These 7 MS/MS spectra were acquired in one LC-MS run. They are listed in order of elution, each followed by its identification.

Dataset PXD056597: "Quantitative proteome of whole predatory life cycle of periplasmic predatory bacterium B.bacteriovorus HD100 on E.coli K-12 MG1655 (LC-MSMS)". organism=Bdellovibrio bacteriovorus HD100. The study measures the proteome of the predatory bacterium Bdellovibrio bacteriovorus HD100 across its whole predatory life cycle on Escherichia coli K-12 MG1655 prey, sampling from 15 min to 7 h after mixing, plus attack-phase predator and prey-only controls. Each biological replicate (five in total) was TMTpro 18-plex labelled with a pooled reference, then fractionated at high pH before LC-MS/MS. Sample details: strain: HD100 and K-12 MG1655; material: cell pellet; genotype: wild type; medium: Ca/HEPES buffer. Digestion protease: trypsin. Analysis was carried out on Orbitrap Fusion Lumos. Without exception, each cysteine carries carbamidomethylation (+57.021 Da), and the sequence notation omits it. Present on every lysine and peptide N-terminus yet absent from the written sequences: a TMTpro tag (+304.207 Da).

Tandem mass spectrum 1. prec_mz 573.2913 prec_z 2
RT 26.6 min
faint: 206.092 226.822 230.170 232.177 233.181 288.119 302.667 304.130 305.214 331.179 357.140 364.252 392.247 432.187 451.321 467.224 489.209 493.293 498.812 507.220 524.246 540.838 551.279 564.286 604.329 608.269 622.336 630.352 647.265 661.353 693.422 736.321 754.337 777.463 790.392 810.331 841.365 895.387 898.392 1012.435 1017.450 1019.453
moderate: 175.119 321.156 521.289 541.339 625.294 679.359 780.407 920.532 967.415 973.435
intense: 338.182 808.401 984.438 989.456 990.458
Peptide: SETGEYR
ID confidence: confident, 99%
Alternative assignments: -
Share of listed intensity explained: 44%; Bond coverage: 6 of 6; Protein's organism: Bdellovibrio bacteriovorus
Fragment assignments: y1 at 175.119; internal ETG at 288.119; cleaved tag at 305.214; y2-NH3 at 321.156; y2 at 338.182; a1 at 364.252; b1 at 392.247; y3 at 467.224; a2 at 493.293; y4-NH3 at 507.220; b2 at 521.289; y4 at 524.246; parent-H2O(2+) at 564.286; b3-H2O at 604.329; y5-NH3 at 608.269; b3 at 622.336; y5 at 625.294; b4-H2O at 661.353; b4 at 679.359; y6-H2O at 736.321; y6 at 754.337; a5 at 780.407; b5-H2O at 790.392; b5 at 808.401

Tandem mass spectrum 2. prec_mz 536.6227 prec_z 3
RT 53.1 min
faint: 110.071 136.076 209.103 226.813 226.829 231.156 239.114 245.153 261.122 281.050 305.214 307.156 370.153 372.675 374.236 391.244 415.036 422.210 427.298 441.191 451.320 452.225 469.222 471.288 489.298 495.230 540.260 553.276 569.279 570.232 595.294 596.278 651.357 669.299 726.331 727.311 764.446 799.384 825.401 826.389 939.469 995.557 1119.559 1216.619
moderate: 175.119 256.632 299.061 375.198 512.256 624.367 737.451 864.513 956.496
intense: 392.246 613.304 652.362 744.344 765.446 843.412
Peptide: SPYIVMTHAER
ID confidence: confident, 99%
Alternative assignments: -
Share of listed intensity explained: 88%; Bond coverage: 9 of 10; Protein's organism: Bdellovibrio bacteriovorus
Fragment assignments: Imm-H at 110.071; Imm-Y at 136.076; y1 at 175.119; internal HA at 209.103; internal TH at 239.114; y4(2+) at 256.632; internal PY at 261.122; cleaved tag at 305.214; y5(2+) at 307.156; internal MTH at 370.153; y6(2+) at 372.675; y3 at 375.198; b1 at 392.246; y7(2+) at 422.210; internal MTHA at 441.191; internal VMTH at 469.222; b2-H2O at 471.288; b2 at 489.298; y4-NH3 at 495.230; y4 at 512.256; y5-H2O at 595.294; y5-NH3 at 596.278; y5 at 613.304; a3 at 624.367; b3 at 652.362; y6-H2O at 726.331; y6-NH3 at 727.311; a4 at 737.451; y6 at 744.344; b4 at 765.446; y7-H2O at 825.401; y7-NH3 at 826.389; y7 at 843.412; b5 at 864.513; y8-NH3 at 939.469; y8 at 956.496; b6 at 995.557; y9 at 1119.559; y10 at 1216.619

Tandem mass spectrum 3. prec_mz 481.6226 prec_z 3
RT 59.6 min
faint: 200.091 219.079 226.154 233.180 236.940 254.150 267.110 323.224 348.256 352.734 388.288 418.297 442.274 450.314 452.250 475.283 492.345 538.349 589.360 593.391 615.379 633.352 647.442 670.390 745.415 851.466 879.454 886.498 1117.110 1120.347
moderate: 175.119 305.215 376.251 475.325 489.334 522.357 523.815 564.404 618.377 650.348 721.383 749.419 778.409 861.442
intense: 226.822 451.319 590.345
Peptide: AVDMGTIK
ID confidence: confident, 99%
Alternative assignments: -
Share of listed intensity explained: 55%; Bond coverage: 6 of 7; Protein's organism: Bdellovibrio bacteriovorus
Fragment assignments: cleaved tag at 305.215; a1 at 348.256; y4-H2O(2+) at 352.734; b1 at 376.251; y1 at 451.319; y2 at 564.404; b3 at 590.345; y3-H2O at 647.442; b4 at 721.383; b5 at 778.409; a6 at 851.466; b6-H2O at 861.442; b6 at 879.454

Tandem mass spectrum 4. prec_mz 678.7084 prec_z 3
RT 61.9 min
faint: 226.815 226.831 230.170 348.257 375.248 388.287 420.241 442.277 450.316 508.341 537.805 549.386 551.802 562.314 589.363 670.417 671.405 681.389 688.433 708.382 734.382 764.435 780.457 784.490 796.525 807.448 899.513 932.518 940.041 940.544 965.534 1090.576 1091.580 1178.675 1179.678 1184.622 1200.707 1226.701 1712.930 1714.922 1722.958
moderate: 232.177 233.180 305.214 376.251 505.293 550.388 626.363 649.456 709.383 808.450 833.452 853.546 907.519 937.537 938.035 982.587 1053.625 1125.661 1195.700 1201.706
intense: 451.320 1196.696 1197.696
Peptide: GLNVYGGHVVYEPVAR
ID confidence: fairly confident, 90%
Alternative assignments: -
Share of listed intensity explained: 12%; Bond coverage: 7 of 15; Protein's organism: Bdellovibrio bacteriovorus
Fragment assignments: cleaved tag at 305.214; y4 at 442.277; b8(2+) at 551.802; b3 at 589.363; b4-H2O at 670.417; b4-NH3 at 671.405; b4 at 688.433; y6 at 734.382; y7 at 833.452; y8 at 932.518; a7 at 937.537; b7 at 965.534

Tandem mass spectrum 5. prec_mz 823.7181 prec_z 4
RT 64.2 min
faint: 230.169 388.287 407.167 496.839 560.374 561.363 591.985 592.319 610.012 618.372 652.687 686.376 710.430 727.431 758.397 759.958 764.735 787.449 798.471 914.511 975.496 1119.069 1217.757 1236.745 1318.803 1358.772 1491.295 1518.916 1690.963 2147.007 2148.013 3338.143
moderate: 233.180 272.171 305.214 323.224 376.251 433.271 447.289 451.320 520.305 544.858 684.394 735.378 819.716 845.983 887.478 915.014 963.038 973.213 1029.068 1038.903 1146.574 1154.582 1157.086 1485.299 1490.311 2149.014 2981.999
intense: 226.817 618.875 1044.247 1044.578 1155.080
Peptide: AAIKEDMPHGDVTTESLALKPR
ID confidence: confident, 99%
Alternative assignments: -
Share of listed intensity explained: 37%; Bond coverage: 15 of 21; Protein's organism: Bdellovibrio bacteriovorus
Fragment assignments: y2 at 272.171; cleaved tag at 305.214; b1 at 376.251; internal PHGD at 407.167; b2 at 447.289; b4(2+) at 496.839; y7(2+) at 544.858; b3 at 560.374; b5(2+) at 561.363; b11(3+) at 591.985; b11(3+) 13C at 592.319; y14(3+) at 610.012; b6(2+) at 618.875; b7(2+) at 684.394; y10(2+) at 710.430; b15(3+) at 735.378; y11(2+) at 759.958; y13(2+) at 845.983; b11(2+) at 887.478; y14(2+) at 914.511; y14(2+) 13C at 915.014; y15(2+) at 963.038; b14-H2O(2+) at 1029.068; y8 at 1217.757; b6 at 1236.745; y9 at 1318.803; y11 at 1518.916; y13 at 1690.963

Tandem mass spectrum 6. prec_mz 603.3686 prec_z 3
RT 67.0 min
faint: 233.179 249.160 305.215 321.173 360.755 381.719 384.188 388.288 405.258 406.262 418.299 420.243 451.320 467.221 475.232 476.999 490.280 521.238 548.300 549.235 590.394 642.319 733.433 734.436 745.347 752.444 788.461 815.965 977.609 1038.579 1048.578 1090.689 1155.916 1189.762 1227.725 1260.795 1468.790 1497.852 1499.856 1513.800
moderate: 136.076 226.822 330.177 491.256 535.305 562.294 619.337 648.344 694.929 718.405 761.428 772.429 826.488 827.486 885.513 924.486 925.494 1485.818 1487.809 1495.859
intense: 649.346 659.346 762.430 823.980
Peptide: DGAAVLQELKR
ID confidence: fairly confident, 90%
Alternative assignments: -
Share of listed intensity explained: 8%; Bond coverage: 6 of 10; Protein's organism: Bdellovibrio bacteriovorus
Fragment assignments: cleaved tag at 305.215; y3(2+) at 360.755; b1 at 420.243; b3 at 548.300; y2-NH3 at 590.394; b4 at 619.337; y10(2+) at 694.929; b5 at 718.405; y5 at 977.609; y6 at 1090.689; y7 at 1189.762; y8 at 1260.795
Probable second peptide in the scan: TENLYILPASQTR/3 at m/z 604.01, with y4 at 491.256; b2 at 535.305; y5 at 562.294; b3 at 649.346; y6 at 659.346; b4 at 762.430; y7 at 772.429; y8 at 885.513; b5 at 925.494; b6 at 1038.579; y9 at 1048.578

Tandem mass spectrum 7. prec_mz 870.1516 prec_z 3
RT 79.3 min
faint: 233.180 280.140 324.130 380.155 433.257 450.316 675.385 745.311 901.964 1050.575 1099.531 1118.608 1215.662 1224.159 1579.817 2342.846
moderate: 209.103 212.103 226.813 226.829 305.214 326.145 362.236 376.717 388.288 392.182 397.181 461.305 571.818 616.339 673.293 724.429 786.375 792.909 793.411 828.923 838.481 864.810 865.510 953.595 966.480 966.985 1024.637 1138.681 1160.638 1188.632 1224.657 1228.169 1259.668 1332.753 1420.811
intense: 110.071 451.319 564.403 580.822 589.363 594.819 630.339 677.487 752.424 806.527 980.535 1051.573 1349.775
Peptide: GVQYIDAHAPNNAFEILK
ID confidence: confident, 99%
Alternative assignments: -
Share of listed intensity explained: 78%; Bond coverage: 16 of 17; Protein's organism: Bdellovibrio bacteriovorus
Fragment assignments: Imm-H at 110.071; internal AH at 209.103; internal PN at 212.103; internal AHA at 280.140; cleaved tag at 305.214; internal DAH at 324.130; internal PNN at 326.145; b1 at 362.236; internal YID at 392.182; internal APNN at 397.181; y1 at 451.319; b2 at 461.305; y2 at 564.403; b3 at 589.363; b8(2+) at 594.819; b9(2+) at 630.339; internal PNNAFE at 673.293; y9(2+) at 675.385; y3 at 677.487; a4 at 724.429; b4 at 752.424; b12(2+) at 792.909; b12(2+) 13C at 793.411; y4 at 806.527; b5 at 865.510; b14(2+) at 901.964; y5 at 953.595; b15(2+) at 966.480; b15(2+) 13C at 966.985; b6 at 980.535; y6 at 1024.637; b7 at 1051.573; y7 at 1138.681; a8 at 1160.638; b8 at 1188.632; b9 at 1259.668; y9-NH3 at 1332.753; y9 at 1349.775; y10 at 1420.811